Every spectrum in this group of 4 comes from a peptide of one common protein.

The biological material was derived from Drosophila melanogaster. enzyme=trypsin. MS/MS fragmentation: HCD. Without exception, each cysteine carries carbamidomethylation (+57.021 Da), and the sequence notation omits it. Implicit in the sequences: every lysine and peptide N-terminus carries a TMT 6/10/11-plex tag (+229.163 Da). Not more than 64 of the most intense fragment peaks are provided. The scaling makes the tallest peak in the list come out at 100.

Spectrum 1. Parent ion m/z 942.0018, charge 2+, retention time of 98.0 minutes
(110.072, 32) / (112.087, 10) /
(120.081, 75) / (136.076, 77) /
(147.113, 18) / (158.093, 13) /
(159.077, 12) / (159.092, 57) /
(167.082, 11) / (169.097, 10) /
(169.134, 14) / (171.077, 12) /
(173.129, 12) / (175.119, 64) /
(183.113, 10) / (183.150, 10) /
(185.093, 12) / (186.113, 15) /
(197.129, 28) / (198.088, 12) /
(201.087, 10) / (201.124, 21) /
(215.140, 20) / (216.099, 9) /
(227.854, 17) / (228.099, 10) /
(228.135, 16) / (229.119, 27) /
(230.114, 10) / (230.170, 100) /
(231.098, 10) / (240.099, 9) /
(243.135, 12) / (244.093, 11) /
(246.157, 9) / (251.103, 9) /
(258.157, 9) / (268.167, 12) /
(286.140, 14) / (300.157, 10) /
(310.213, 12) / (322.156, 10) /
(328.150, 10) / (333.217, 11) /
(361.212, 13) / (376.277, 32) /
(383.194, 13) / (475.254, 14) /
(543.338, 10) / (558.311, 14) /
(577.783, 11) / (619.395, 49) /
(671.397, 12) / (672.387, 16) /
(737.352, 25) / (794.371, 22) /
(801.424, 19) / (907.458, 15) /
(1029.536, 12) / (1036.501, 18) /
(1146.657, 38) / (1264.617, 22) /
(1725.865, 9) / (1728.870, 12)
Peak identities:
  175.119 y(1)
  246.157 y(2)
  619.395 y(5)
  1146.657 y(10)
  361.212 b(1)
  475.254 b(2)
  737.352 b(4)
  794.371 b(5)
  907.458 b(6)
  1036.501 b(7)
  1264.617 b(9)
  158.093 y(1)-NH3
  333.217 a(1)
  286.140 int DGI
  300.157 int GIE
  112.087 Imm-R-NH3
  120.081 Imm-F
  230.170 intact tag
First choice: MNFDGIEIDLLFAR
Confidence: 99%
Runners-up: nothing close

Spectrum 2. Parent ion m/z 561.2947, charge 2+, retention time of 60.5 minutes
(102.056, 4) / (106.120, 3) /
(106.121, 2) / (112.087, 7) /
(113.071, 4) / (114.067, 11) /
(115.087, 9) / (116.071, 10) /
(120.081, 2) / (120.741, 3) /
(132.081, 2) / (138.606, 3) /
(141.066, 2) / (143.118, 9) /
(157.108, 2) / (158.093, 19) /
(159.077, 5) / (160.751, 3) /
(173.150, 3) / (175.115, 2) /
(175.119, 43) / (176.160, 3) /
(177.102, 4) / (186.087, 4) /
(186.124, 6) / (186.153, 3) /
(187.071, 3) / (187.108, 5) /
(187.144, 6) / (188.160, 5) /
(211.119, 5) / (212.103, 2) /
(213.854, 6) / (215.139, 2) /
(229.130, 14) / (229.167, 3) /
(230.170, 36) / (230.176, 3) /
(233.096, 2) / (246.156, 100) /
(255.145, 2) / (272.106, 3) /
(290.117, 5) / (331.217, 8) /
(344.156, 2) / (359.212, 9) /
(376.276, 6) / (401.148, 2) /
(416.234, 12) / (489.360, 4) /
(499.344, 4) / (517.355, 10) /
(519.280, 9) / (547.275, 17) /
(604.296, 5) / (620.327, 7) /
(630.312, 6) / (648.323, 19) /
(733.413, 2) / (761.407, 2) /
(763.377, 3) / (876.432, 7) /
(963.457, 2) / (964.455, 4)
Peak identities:
  175.119 y(1)
  246.156 y(2)
  763.377 y(7)
  359.212 b(1)
  416.234 b(2)
  547.275 b(3)
  648.323 b(4)
  761.407 b(5)
  876.432 b(6)
  157.108 y(1)-H2O
  158.093 y(1)-NH3
  229.130 y(2)-NH3
  344.156 y(3)-NH3
  630.312 b(4)-H2O
  331.217 a(1)
  519.280 a(3)
  620.327 a(4)
  733.413 a(5)
  159.077 int DA-CO
  187.071 int DA
  187.144 int TI-CO
  215.139 int TI
  233.096 int MT
  272.106 int GMT-H2O
  290.117 int GMT
  102.056 Imm-E
  112.087 Imm-R-NH3
  230.170 intact tag
First choice: EGMTIDAR
Confidence: 99%
Runners-up: nothing close

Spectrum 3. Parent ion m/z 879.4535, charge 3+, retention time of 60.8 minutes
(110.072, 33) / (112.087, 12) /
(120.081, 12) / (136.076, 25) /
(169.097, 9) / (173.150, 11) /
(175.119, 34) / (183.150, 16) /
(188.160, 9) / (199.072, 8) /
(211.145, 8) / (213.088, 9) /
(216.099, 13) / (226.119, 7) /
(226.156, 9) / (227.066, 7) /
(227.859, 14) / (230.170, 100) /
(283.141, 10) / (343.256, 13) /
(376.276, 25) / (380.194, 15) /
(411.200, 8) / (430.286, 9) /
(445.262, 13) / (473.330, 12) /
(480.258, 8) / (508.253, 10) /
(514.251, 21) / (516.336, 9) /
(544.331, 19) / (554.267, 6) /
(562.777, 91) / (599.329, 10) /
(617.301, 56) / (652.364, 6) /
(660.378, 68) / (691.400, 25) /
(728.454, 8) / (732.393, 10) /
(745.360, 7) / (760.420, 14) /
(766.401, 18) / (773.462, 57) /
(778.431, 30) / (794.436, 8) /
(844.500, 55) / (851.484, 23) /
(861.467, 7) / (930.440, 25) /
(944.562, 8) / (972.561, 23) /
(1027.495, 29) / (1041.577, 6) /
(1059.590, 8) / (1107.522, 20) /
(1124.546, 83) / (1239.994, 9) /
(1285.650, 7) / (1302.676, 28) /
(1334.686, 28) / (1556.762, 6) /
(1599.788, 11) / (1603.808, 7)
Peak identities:
  175.119 y(1)
  617.301 y(6)
  745.360 y(7)
  930.440 y(9)
  1027.495 y(10)
  514.251 y(10)++
  1124.546 y(11)
  562.777 y(11)++
  1334.686 y(13)
  343.256 b(1)
  430.286 b(2)
  660.378 b(4)
  773.462 b(5)
  844.500 b(6)
  972.561 b(7)
  1059.590 b(8)
  1302.676 b(10)
  1107.522 y(11)-NH3
  554.267 y(11)-NH3++
  1041.577 b(8)-H2O
  1285.650 b(10)-NH3
  944.562 a(7)
  183.150 int PL-CO
  211.145 int PL
  213.088 int DP
  216.099 int QS
  226.119 int QP
  283.141 int PGQ
  380.194 int PPGQ
  411.200 int PGQQ
  508.253 int PPGQQ
  112.087 Imm-R-NH3
  230.170 intact tag
First choice: LSTELAQSQDPLPPGQQPSSGNR
Confidence: 99%
Runners-up: nothing close

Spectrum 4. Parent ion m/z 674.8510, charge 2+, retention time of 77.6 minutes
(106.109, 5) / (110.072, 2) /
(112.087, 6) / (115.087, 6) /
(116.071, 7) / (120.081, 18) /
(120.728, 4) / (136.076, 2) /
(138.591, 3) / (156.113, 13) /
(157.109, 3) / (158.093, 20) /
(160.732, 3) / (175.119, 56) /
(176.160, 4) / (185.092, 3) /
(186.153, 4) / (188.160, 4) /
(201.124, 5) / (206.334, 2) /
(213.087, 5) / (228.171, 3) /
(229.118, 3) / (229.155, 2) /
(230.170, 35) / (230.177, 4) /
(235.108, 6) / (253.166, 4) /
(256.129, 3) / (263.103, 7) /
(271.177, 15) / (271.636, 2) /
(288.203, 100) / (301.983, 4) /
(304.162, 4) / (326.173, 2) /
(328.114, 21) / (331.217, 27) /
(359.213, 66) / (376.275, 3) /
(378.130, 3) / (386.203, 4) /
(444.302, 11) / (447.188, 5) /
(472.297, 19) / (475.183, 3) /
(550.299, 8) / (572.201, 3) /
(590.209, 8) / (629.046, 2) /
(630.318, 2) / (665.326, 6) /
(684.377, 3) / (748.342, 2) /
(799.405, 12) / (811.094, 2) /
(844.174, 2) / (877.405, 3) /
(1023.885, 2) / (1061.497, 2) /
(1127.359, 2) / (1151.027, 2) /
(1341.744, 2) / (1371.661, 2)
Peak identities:
  175.119 y(1)
  288.203 y(2)
  550.299 y(4)
  665.326 y(5)
  877.405 y(7)
  359.213 b(1)
  472.297 b(2)
  684.377 b(4)
  799.405 b(5)
  1061.497 b(7)
  157.109 y(1)-H2O
  158.093 y(1)-NH3
  271.177 y(2)-NH3
  386.203 y(3)-NH3
  331.217 a(1)
  444.302 a(2)
  185.092 int PD-CO
  201.124 int DL-CO
  213.087 int PD
  229.118 int DL
  235.108 int DF-CO
  263.103 int DF
  326.173 int IPD
  328.114 int PDD
  378.130 int DDF
  475.183 int PDDF
  590.209 int PDDFD
  112.087 Imm-R-NH3
  120.081 Imm-F
  230.170 intact tag
First choice: EIPDDFDLR
Confidence: 99%
Runners-up: nothing close

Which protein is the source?
polynucleotide adenylyltransferase (hrg, A0A0B4KG96).

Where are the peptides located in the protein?
MNFDGIEIDLLFAR (167-180), EIPDDFDLR (185-193), EGMTIDAR (508-515), LSTELAQSQDPLPPGQQPSSGNR (555-577).

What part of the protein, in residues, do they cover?
54 out of 827 residues (7%).